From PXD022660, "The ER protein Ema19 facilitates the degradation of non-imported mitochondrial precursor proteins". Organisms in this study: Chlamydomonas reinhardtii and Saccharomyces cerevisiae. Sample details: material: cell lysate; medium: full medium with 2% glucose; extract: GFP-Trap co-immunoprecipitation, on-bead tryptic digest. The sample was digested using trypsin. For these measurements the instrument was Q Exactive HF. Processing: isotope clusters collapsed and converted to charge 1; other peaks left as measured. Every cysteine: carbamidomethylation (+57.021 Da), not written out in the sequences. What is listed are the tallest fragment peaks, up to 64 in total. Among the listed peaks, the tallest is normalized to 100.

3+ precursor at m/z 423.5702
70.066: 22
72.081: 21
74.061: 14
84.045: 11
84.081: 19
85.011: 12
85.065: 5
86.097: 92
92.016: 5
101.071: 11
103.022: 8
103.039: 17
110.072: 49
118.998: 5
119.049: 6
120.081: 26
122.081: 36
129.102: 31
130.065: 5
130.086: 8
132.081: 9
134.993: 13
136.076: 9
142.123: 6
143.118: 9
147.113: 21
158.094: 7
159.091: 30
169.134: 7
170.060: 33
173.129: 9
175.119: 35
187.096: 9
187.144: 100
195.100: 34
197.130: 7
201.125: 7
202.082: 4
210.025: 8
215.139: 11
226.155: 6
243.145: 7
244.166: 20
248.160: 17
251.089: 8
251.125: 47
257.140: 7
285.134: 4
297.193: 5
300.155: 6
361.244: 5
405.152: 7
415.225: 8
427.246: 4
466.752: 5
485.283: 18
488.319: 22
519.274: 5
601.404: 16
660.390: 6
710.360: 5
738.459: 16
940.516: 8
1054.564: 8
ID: TINSDHLSLIR
How sure: 0.99
Chemical formula: C54H93N17O18 | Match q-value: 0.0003 | Source protein: tRNA (guanosine(18)-2'-O)-methyltransferase (TRM3, Q07527) | Protein's organism: Saccharomyces cerevisiae | Measured neutral mass: 1267.689 Da
Identified fragments:
70.066: 22 = unassigned
72.081: 21 = unassigned
74.061: 14 = a1
84.045: 11 = unassigned
84.081: 19 = unassigned
85.011: 12 = unassigned
85.065: 5 = unassigned
86.097: 92 = imm L/I
92.016: 5 = unassigned
101.071: 11 = unassigned
103.022: 8 = unassigned
103.039: 17 = unassigned
110.072: 49 = imm H
118.998: 5 = unassigned
119.049: 6 = unassigned
120.081: 26 = unassigned
122.081: 36 = unassigned
129.102: 31 = unassigned
130.065: 5 = unassigned
130.086: 8 = unassigned
132.081: 9 = unassigned
134.993: 13 = unassigned
136.076: 9 = unassigned
142.123: 6 = unassigned
143.118: 9 = unassigned
147.113: 21 = unassigned
158.094: 7 = y1-NH3
159.091: 30 = unassigned
169.134: 7 = unassigned
170.060: 33 = unassigned
173.129: 9 = unassigned
175.119: 35 = y1
187.096: 9 = unassigned
187.144: 100 = a2
195.100: 34 = unassigned
197.130: 7 = b2-H2O
201.125: 7 = unassigned
202.082: 4 = unassigned
210.025: 8 = unassigned
215.139: 11 = b2
226.155: 6 = unassigned
243.145: 7 = unassigned
244.166: 20 = unassigned
248.160: 17 = unassigned
251.089: 8 = unassigned
251.125: 47 = unassigned
257.140: 7 = unassigned
285.134: 4 = unassigned
297.193: 5 = unassigned
300.155: 6 = unassigned
361.244: 5 = unassigned
405.152: 7 = unassigned
415.225: 8 = unassigned
427.246: 4 = y7^2+
466.752: 5 = unassigned
485.283: 18 = unassigned
488.319: 22 = y4
519.274: 5 = y9-NH3^2+
601.404: 16 = y5
660.390: 6 = unassigned
710.360: 5 = unassigned
738.459: 16 = y6
940.516: 8 = y8
1054.564: 8 = y9